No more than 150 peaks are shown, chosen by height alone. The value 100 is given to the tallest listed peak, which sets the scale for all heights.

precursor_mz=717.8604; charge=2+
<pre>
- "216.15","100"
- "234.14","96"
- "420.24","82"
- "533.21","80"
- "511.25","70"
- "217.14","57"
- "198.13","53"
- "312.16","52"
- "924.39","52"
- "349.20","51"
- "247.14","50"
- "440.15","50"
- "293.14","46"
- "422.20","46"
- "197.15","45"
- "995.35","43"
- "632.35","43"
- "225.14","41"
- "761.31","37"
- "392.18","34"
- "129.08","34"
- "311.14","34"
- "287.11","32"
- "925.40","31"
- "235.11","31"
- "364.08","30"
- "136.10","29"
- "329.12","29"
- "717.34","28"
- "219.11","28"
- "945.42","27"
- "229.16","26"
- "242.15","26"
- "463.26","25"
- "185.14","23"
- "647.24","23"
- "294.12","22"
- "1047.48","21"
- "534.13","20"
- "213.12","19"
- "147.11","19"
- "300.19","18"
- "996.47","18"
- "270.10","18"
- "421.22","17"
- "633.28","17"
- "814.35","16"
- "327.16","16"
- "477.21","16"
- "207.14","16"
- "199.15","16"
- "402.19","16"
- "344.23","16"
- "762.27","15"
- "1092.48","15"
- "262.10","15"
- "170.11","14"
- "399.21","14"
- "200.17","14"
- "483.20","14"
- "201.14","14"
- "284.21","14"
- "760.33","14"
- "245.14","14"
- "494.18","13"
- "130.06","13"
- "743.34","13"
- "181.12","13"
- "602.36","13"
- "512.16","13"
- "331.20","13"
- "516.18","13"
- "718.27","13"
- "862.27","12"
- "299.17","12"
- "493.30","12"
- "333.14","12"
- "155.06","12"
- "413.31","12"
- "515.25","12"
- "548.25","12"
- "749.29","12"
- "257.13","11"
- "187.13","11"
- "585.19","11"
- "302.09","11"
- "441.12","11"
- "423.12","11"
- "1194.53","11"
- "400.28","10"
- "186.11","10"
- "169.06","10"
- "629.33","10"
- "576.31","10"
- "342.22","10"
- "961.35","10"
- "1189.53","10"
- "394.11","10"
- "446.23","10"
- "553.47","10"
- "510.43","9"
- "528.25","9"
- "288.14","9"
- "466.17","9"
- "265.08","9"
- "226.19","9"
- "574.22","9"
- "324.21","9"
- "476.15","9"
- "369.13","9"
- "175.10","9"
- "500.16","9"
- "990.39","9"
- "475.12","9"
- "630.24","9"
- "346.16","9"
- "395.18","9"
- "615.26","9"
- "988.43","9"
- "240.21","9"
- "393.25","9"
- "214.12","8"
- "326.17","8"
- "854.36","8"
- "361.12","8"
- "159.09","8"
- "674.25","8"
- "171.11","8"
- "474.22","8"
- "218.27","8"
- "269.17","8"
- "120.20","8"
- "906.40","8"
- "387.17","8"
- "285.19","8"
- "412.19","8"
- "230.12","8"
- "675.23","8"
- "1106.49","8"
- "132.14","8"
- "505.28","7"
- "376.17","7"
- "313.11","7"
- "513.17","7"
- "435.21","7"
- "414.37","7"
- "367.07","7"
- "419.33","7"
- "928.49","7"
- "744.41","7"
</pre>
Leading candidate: (-nh3)-QISQAYEVLADSK - 99%
Chemical formula: C63H99N15O23
Calculated mass: 1433.7038 Da
Precursor mass error: +1.7 ppm
Share of listed intensity explained: 40%
Protein match: DnaJ homolog subfamily A member 1 (Dnaja1, P63037)
Protein positions: 47-59
Species: Mus musculus
Ions assigned: [(129.08, "y1-H2O"), (136.10, "immonium Y"), (147.11, "y1"), (197.15, "a2"), (207.14, "b2-H2O"), (225.14, "b2"), (234.14, "y2"), (284.21, "a3"), (312.16, "b3"), (349.20, "y3"), (402.19, "y4-H2O"), (412.19, "a4"), (420.24, "y4"), (421.22, "y4 isotope"), (422.20, "b4-H2O"), (440.15, "b4"), (441.12, "b4 isotope"), (483.20, "a5"), (493.30, "b5-H2O"), (494.18, "b5-NH3"), (511.25, "b5"), (512.16, "b5 isotope"), (515.25, "y5-H2O"), (533.21, "y5"), (534.13, "y5 isotope"), (632.35, "y6"), (633.28, "y6 isotope"), (674.25, "b6"), (743.34, "y7-H2O"), (761.31, "y7"), (762.27, "y7 isotope"), (906.40, "y8-H2O"), (924.39, "y8"), (925.40, "y8 isotope"), (995.35, "y9"), (996.47, "y9 isotope"), (1106.49, "y10-NH3")]

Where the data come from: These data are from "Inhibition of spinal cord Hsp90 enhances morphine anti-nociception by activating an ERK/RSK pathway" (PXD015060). Sample from Mus musculus. Sample details: material: spinal cord lysate; extract: SDS-PAGE gel slice, in-gel trypsin digest. Instrument: Orbitrap Fusion Lumos. Fragment tolerance: 0.5 m/z.